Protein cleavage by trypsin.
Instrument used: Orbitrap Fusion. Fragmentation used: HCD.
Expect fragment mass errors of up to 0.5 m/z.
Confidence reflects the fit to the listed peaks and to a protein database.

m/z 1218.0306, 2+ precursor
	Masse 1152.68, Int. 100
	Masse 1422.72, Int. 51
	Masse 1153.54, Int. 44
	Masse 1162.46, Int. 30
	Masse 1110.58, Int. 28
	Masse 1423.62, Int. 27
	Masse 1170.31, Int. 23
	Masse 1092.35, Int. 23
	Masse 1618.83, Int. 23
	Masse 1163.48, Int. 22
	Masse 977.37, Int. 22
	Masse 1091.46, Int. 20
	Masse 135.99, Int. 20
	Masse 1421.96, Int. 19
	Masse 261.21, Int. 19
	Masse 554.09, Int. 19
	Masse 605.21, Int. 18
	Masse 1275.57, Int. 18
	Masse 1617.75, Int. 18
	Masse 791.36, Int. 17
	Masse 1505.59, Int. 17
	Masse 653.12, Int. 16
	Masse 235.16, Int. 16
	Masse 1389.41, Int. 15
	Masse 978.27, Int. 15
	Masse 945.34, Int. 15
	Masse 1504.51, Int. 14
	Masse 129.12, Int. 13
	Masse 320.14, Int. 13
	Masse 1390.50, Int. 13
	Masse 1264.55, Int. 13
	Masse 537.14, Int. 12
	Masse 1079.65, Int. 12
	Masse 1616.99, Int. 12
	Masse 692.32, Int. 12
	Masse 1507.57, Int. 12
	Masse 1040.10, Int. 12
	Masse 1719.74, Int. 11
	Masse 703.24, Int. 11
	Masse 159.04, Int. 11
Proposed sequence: YAM(+15.99)GDYTLDNLANGEWREATE
Chance of being right: 99%
Other possibilities: none close
PTMs: oxidation on M3
Formula: C104H151N27O39S
Monoisotopic mass: 2434.0383 Da
Mass error: +3.4 ppm
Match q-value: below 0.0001
Neutral mass: 2434.047 Da
Order not shown by the fragments: Y1-A2, M3-D5, Y6-T7, D9-N10, G14-E15, R17-E18, A19-E21
Peaks accounted for: y10 (1162.46); y10 iso1 (1163.48); y8 (977.37); y9 (1091.46); b5 (554.09); y5 (605.21); y11 (1275.57); y14 (1617.75); y6 (791.36); y13 iso1 (1505.59); b2 (235.16); y8 iso1 (978.27); y13 (1504.51); y3 (320.14); b5-17 (537.14); Imm-W (159.04)